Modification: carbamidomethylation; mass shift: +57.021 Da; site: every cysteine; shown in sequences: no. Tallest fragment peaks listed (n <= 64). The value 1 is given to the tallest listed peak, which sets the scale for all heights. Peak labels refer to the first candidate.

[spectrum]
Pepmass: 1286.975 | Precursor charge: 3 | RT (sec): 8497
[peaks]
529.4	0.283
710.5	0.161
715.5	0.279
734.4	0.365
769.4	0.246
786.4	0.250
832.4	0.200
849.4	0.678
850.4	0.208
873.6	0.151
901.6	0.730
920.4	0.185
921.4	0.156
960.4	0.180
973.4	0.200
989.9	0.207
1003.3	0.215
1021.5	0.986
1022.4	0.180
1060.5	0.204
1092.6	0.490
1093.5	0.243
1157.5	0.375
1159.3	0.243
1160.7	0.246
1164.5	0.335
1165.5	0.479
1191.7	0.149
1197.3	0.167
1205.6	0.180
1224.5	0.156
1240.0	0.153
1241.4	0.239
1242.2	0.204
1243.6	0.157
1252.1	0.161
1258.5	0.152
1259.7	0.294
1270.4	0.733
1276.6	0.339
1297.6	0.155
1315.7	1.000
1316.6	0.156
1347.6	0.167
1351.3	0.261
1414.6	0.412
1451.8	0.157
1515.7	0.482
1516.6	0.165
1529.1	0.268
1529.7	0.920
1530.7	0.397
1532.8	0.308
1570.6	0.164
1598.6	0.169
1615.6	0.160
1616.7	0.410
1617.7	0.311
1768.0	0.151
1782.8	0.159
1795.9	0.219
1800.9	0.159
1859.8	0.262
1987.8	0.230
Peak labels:
mz,ion
734.4,y7
832.4,y8-NH3
849.4,y8
850.4,y8 iso1
901.6,b9
920.4,y9
1021.5,y10
1022.4,y10 iso1
1092.6,y11
1093.5,y11 iso1
1157.5,b12
1164.5,b23++
1165.5,y24++
1259.7,y13-NH3
1276.6,y13
1347.6,y14
1529.1,y31++
1532.8,y16
1616.7,b16
1617.7,b16 iso1
1768.0,b18-NH3
Rank 1: FAGDLGQLVAGQIMQSPAGQTQQGQALAATAN(deam)GIDSNTK, 0.85
Mods: deamidation on N32
Molecular formula: C162H264N48O59S
Calculated mass: 3857.8854 Da
Explained intensity: 41%
Backbone bonds with an ion: 13 of 38
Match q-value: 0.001
Protein match: Long-chain fatty acid transport protein (fadL, P10384)

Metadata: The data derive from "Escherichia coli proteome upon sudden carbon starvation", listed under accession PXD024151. The specimen is from Escherichia coli. Recorded for this sample: material: cells. Digestion enzyme: trypsin. MS instrument: LTQ Orbitrap Elite | fragmentation: CID. Fragment masses are of low resolution, good to about 0.5 m/z.